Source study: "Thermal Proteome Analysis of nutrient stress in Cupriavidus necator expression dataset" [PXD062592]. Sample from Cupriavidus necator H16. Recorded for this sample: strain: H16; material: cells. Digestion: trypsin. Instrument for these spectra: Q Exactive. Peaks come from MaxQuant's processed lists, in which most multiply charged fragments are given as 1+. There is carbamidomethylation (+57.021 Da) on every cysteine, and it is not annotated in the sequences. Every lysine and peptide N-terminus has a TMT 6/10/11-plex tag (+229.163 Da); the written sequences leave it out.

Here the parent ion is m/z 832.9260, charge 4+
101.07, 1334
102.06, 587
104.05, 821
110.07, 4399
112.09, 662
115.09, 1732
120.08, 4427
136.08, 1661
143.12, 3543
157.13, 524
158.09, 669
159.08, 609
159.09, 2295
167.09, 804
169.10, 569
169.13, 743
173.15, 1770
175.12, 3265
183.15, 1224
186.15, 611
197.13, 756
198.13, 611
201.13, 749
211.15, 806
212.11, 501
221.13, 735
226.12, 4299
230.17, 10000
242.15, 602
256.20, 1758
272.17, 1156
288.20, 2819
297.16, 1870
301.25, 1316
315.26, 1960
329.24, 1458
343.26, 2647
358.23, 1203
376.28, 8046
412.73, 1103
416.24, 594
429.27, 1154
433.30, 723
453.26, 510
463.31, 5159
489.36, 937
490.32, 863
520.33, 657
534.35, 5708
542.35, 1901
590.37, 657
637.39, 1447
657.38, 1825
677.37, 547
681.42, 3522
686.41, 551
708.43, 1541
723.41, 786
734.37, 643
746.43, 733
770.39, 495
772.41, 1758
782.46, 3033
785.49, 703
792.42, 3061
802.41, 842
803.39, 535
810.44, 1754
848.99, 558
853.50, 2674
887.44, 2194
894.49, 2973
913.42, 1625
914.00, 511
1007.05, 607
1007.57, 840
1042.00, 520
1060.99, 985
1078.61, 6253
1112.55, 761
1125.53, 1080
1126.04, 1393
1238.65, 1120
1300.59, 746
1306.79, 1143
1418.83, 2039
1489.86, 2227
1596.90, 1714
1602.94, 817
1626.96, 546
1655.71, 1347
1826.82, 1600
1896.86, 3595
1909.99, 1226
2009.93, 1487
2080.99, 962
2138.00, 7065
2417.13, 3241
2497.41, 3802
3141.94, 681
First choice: none found